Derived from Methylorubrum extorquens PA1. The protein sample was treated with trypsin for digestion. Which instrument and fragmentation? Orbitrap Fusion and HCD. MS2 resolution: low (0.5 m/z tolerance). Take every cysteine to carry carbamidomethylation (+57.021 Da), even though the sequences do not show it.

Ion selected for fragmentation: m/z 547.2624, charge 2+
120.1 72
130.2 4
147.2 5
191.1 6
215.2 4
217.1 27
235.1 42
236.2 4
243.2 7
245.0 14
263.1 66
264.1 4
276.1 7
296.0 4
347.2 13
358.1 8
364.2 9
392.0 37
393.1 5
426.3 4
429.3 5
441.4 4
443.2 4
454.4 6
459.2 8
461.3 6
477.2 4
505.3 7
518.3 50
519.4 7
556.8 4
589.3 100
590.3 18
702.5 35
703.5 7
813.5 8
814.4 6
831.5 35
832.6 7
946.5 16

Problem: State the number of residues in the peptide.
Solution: It contains 10 residues.

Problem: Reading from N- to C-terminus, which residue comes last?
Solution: Lysine [K].

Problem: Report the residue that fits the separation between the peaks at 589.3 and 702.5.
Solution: The gap equals 113.2 and corresponds to leucine or isoleucine (L/I), which has a residue mass of 113.1.

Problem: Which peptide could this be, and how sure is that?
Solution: FDELAGNAEK 99%

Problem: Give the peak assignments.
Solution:
mz,ion
147.2,y1
276.1,y2
347.2,y3
461.3,y4
518.3,y5
589.3,y6
702.5,y7
831.5,y8
946.5,y9
263.1,b2
392.0,b3
505.3,b4
130.2,y1-NH3
443.2,y4-H2O
813.5,y8-H2O
245.0,b2-H2O
235.1,a2
364.2,a3
477.2,a4
393.1,b3 13C
519.4,y5 13C
590.3,y6 13C
703.5,y7 13C
832.6,y8 13C

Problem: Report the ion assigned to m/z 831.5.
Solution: The ion observed at m/z 831.5 is y8. It represents the last 8 residues (ELAGNAEK), charge 1+.

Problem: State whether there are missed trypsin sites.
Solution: Zero.